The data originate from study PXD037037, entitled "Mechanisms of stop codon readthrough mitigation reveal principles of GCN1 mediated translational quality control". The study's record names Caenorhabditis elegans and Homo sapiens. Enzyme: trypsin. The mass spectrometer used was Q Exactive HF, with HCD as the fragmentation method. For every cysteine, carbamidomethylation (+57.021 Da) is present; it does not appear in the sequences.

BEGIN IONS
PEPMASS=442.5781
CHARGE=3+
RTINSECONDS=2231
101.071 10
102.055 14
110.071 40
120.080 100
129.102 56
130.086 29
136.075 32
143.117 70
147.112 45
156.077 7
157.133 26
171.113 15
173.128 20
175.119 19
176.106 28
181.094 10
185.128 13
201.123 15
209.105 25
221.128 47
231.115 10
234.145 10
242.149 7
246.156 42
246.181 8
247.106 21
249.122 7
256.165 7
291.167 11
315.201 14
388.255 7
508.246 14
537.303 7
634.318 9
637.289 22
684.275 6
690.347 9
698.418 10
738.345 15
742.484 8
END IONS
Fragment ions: 147.112 y1 +K | 246.181 y2 +V | 388.255 y4 +AA | 742.484 y8 | 171.113 b2 +AV | 129.102 y1-H2O | 130.086 y1-NH3 | 143.117 a2 | 242.149 AAV internal | 256.165 IAA internal | 102.055 immonium E | 110.071 immonium H
Candidates, best first: {"AVEM[Oxidation]HAAVIAAVK": "80%", "none of these": "20%"}
Measured neutral mass: 1324.712 Da